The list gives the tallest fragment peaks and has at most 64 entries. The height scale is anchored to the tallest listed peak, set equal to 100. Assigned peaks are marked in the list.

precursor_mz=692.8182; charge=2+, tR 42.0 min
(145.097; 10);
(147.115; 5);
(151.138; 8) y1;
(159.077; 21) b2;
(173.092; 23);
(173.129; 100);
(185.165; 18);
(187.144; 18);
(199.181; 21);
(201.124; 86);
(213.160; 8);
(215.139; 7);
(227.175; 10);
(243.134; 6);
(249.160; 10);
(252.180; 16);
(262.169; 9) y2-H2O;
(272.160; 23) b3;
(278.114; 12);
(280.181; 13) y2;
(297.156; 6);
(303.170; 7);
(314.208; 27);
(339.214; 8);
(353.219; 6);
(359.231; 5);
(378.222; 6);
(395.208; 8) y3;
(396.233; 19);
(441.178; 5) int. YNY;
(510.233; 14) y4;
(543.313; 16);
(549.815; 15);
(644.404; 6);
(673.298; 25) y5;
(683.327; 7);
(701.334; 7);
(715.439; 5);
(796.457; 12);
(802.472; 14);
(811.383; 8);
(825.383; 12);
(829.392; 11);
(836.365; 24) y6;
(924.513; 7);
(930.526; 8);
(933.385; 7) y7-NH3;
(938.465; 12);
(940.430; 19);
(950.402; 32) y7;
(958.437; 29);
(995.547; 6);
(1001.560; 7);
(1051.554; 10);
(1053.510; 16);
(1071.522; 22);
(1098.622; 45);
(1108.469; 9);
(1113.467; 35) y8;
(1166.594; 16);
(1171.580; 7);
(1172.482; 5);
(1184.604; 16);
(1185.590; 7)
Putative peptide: TGLYNYYDDEK[+4.0251]
Match confidence: secure
PTMs: a SILAC label on K11
Elemental formula: C62H81[2H]4N13O23
Theoretical neutral mass: 1383.6132 Da
Error: +6.2 ppm
Backbone bonds with an ion: 9 of 10
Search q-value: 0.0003
Protein: Serpin H1 (SERPINH1, P50454)
Location: 240-250
Order taken from the database: T1-G2

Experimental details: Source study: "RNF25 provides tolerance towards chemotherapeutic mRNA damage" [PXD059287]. The sample was taken from Homo sapiens. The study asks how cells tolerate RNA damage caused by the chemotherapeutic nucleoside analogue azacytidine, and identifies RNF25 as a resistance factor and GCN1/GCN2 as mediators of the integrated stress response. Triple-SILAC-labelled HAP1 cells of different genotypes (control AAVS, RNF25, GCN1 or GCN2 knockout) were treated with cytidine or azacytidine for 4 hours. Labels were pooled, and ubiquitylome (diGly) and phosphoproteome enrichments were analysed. Conditions of this sample: strain: HAP1; material: cells; dose: 5 µM; time: 4 hours; extract: diGly (ubiquitin remnant) peptide enrichment. The digestion used trypsin. Instrument and fragmentation method: Q Exactive Plus, HCD.